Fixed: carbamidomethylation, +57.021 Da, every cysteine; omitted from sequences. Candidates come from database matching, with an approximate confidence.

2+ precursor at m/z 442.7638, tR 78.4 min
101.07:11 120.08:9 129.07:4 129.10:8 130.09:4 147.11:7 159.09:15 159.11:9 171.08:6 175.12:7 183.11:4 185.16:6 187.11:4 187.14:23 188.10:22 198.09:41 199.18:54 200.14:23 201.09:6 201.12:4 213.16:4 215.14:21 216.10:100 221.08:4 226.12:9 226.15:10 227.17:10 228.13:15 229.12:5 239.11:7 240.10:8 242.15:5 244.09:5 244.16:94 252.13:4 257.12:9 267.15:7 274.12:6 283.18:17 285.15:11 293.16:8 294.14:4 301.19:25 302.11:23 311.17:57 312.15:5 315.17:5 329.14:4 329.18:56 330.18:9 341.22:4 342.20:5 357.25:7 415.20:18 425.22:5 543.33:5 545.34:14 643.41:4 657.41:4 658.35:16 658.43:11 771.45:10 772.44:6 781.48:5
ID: IIDWIPK
Confidence in the match: almost certain
Runners-up: none close
Mods: none
Formula: C44H69N9O10
Precursor mass error: -4.2 ppm
Intensity explained: 29%
Cleavages seen: 6 of 6
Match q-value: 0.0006
Residues whose order the peaks leave open: none
Annotation: {"129.10": "y1-H2O", "130.09": "y1-NH3", "147.11": "y1", "159.09": "W immonium", "199.18": "a2", "226.15": "y2-H2O", "227.17": "b2", "244.16": "y2", "342.20": "b3", "357.25": "y3", "415.20": "internal IDW", "543.33": "y4", "658.35": "y5", "771.45": "y6"}

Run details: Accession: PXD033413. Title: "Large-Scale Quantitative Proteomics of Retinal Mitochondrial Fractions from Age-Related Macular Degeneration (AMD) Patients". The sample material stems from Homo sapiens. Experimental condition: material: retinal pigment epithelium, organelle-enriched fraction; clinical group: early AMD (Minnesota Grading System stage 2). Enzymatic digestion was performed using trypsin. Data were collected on Orbitrap Fusion Lumos.